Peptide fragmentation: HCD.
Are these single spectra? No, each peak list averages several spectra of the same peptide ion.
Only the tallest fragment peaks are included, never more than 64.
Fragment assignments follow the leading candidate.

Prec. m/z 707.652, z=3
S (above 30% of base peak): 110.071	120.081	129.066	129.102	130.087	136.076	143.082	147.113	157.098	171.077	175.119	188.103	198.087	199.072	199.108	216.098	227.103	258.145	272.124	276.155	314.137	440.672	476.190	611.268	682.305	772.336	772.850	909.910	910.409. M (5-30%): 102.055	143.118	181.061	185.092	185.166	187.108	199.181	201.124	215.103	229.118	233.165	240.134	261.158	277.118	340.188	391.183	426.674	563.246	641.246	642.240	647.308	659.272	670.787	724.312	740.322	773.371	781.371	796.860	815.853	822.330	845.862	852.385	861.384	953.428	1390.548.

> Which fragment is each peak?
y1	147.113
y2	276.155
y3	391.183
y5	611.268
y6	682.305
y7	781.371
y8	910.409
y13++	740.322
y14++	796.860
y15++	861.384
y16++	909.910
y17++	953.428
b2	216.098
y1-H2O	129.102
y1-NH3	130.087
y2-H2O	258.145
y15-H2O++	852.385
b2-H2O	198.087
b2-NH3	199.072
a2	188.103
int. AG	129.066
int. SP-CO	157.098
int. SP	185.092
int. PE-CO	199.108
int. EV-CO	201.124
int. PE	227.103
int. EV	229.118
int. IF-CO	233.165
int. IF	261.158
int. FE	277.118
int. SPE	314.137
int. PEI	340.188
imm E	102.055
imm F	120.081
imm Y	136.076

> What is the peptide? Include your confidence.
NTSPEIAEAIFEVAGYDEK and a potassium ion in place of a proton (+37.956 Da), position not fixed by the fragments (99%)

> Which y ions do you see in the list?
y1, y2, y3, y5, y6, y7, y8, y13, y14, y15, y16 and y17.